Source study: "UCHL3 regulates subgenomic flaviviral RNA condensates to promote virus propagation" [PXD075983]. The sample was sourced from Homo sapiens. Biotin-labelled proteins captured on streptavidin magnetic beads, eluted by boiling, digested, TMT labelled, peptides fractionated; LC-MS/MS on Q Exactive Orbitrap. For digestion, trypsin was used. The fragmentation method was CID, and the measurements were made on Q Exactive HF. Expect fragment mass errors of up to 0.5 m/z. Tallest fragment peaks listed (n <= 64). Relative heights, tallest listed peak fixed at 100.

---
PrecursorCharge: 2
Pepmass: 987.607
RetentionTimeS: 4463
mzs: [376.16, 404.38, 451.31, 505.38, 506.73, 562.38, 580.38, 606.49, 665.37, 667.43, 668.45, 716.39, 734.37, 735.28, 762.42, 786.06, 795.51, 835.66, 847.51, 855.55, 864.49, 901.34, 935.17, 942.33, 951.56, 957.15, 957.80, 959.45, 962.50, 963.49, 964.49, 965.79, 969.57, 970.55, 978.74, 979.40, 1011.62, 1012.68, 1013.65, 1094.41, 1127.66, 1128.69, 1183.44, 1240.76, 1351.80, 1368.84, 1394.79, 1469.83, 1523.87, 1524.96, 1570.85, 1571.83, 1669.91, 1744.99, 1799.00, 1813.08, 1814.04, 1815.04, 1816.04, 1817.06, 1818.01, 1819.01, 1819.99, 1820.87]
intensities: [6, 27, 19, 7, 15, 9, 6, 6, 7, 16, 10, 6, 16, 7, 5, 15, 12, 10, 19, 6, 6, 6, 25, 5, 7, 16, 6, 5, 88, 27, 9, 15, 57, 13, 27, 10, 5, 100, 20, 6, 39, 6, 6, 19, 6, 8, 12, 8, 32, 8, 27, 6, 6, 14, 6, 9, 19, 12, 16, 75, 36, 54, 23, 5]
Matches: {"[TMTpro]-VTTQIDK[TMTpro]EK[TMTpro]": "99%"}
Elemental formula: C69[13C]21H155N15[15N]6O26
Matched intensity: 52%
Bond coverage: 8 of 8
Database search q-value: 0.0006
Peak assignments: {"y1": 451.31, "y2": 580.38, "y3": 1012.68, "y4": 1127.66, "y5": 1240.76, "y6": 1368.84, "y7": 1469.83, "y8": 1570.85, "y8++": 786.06, "b1": 404.38, "b2": 505.38, "b3": 606.49, "b4": 734.37, "b5": 847.51, "b6": 962.50, "b7": 1394.79, "b8": 1523.87, "b8++": 762.42, "y2-H2O": 562.38, "y6-NH3": 1351.80, "b4-H2O": 716.39, "a1": 376.16, "precursor-H2O++": 978.74, "precursor-NH3++": 979.40, "b4 isotope": 735.28, "b6 isotope": 963.49, "y3 isotope": 1013.65, "y4 isotope": 1128.69, "b8 isotope": 1524.96, "y8 isotope": 1571.83}